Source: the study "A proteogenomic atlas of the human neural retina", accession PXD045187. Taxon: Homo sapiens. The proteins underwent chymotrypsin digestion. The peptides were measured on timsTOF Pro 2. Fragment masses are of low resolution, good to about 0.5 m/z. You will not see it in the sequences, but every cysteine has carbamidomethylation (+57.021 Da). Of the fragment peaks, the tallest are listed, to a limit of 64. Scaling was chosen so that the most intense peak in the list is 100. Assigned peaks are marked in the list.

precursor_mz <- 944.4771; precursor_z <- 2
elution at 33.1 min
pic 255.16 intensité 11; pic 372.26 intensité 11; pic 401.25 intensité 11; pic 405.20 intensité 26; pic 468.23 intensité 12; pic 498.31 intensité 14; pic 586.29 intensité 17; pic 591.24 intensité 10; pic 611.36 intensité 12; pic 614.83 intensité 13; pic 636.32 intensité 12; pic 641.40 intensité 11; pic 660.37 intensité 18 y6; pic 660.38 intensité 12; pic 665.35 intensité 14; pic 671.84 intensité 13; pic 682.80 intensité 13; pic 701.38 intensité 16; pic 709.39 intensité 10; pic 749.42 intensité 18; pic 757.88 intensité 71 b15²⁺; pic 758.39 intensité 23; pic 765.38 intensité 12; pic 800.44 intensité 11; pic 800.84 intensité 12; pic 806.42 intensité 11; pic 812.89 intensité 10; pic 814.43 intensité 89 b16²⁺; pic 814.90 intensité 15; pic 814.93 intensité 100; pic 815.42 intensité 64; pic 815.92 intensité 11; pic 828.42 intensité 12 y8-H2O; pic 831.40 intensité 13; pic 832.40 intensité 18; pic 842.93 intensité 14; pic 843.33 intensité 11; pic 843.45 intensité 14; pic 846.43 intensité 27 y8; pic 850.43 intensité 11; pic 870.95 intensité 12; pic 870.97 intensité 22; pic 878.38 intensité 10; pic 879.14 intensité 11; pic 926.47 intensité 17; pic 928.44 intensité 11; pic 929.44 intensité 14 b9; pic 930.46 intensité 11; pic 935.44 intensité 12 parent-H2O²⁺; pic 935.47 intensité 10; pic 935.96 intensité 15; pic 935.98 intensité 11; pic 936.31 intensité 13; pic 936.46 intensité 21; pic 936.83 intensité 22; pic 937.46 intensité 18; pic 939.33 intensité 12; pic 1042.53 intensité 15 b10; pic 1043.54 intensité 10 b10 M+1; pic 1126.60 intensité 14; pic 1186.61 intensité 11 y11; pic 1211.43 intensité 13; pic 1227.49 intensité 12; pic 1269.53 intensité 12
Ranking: {"TAAAEEEKVLGETANILE": 0.90}
Mods: none; Monoisotopic mass: 1886.9473 Da; Precursor error: -4.1 ppm; Share of listed intensity explained: 24%; Cleavages seen: 6 of 17; Protein match: A-kinase anchor protein 12 (AKAP12, Q02952); Protein positions: 1422-1439; Observed mass: 1886.940 Da; Termini: one end was not made by the enzyme